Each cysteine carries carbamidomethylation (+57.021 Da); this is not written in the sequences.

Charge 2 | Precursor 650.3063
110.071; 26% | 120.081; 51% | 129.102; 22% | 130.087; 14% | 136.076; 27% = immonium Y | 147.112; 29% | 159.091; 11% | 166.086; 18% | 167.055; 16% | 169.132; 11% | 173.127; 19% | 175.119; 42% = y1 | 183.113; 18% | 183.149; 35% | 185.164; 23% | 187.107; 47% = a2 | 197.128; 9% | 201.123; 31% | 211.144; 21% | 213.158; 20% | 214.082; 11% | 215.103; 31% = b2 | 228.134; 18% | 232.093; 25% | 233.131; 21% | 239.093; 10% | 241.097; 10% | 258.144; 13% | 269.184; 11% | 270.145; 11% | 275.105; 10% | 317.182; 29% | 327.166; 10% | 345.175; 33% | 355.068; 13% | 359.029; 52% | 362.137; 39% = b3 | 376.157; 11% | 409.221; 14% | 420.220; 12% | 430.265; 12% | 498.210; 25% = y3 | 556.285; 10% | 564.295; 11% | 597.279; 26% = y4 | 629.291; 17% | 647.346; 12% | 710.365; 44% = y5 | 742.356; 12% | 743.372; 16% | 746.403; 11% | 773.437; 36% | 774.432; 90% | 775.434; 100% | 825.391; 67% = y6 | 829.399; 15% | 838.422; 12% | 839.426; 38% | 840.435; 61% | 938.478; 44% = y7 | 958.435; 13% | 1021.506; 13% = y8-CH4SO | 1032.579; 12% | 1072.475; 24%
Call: DVM(ox)IDLVCYR (prob. 99%)
Calculated monoisotopic mass: 1298.5999 Da
Measured neutral mass: 1298.598 Da
Residues the ladder does not order: D1-V2, C8-Y9

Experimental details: Peptides were produced with trypsin as the protease. Fragmentation by HCD; spectra measured on Q Exactive.